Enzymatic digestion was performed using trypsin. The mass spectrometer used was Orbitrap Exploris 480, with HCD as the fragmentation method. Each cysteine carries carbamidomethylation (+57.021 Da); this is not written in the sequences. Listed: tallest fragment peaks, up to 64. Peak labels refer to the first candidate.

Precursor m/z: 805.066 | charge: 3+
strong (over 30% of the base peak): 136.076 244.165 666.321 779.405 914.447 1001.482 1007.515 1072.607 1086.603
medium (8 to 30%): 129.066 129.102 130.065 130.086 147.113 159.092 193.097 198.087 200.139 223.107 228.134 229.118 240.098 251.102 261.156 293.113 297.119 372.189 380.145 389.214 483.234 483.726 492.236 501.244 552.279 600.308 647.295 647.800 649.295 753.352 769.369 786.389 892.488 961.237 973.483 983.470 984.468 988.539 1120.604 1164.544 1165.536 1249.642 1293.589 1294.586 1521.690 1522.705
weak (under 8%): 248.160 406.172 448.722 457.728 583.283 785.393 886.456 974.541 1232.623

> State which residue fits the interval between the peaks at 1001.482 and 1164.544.
The observed gap, 163.062, agrees with the residue mass of tyrosine (Y), 163.063.

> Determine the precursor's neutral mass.
Evaluating 3 × (m/z − 1.00728) gives 2412.176 Da.

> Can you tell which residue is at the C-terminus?
Lysine (K)

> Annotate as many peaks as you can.
129.10 y_1-H2O
130.09 y_1-NH3
136.08 imm(Y)
147.11 y_1
159.09 imm(W)
200.14 a_2
223.11 internal SY-CO
228.13 b_2
229.12 internal LD
251.10 internal SY
261.16 y_2
293.11 internal YE
372.19 y_3-NH3
380.15 internal SYE
389.21 y_3
406.17 internal NYQ
448.72 b_7-H2O^2
457.73 b_7^2
492.24 b_8-H2O^2
501.24 b_8^2
552.28 y_4
583.28 b_5-NH3
600.31 b_5
647.30 b_10^2
647.80 b_10^2 M+1
649.30 y_5-NH3
666.32 y_5
769.37 b_6-NH3
779.41 y_6
786.39 b_6
886.46 a_7
892.49 y_7
914.45 b_7
973.48 a_8
983.47 b_8-H2O
984.47 b_8-H2O M+1
1001.48 b_8
1007.52 y_8
1120.60 y_9
1164.54 b_9
1232.62 y_10-NH3
1249.64 y_10
1293.59 b_10
1294.59 b_10 M+1
1521.69 b_12
1522.71 b_12 M+1

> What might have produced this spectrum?
QVRESWQSYELDLINYQNK [firm, 99%]

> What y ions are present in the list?
y1, y2, y3, y4, y5, y6, y7, y8, y9 and y10.

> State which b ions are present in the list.
b2, b5, b6, b7, b8, b9, b10 and b12.

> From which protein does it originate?
Dynein heavy chain, cytoplasmic (LOC113503403, A0A7E5WLB6), residues 1457 to 1475.